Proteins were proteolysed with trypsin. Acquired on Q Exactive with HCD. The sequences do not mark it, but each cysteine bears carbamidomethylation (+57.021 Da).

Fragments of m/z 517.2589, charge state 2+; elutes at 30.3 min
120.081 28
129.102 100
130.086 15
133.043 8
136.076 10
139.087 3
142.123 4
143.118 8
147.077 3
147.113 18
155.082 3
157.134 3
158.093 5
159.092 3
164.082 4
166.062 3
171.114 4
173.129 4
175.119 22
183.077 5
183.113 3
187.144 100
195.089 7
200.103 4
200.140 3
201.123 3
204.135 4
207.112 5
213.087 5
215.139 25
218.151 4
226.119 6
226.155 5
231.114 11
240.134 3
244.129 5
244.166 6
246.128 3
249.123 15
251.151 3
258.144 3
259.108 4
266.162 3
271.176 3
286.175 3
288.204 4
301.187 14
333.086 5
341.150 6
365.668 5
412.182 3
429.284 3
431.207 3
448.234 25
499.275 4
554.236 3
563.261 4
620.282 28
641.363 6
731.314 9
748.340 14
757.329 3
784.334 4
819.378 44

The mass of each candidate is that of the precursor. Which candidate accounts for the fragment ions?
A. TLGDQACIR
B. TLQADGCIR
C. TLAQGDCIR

(C)
Matched b and y ions stand at 5 for A, 6 for B and 9 for C.

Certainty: 99%
Interpreted peaks:
imm(C(cam)) 133.04
y1-NH3 158.09
y1 175.12
a2 187.14
int. AQ 200.10
b2 215.14
y2-NH3 271.18
b3 286.18
y2 288.20
int. GDC 333.09
y6-H2O^2 365.67
y3-NH3 431.21
y3 448.23
y4 563.26
y5 620.28
y6-NH3 731.31
y6 748.34
y7 819.38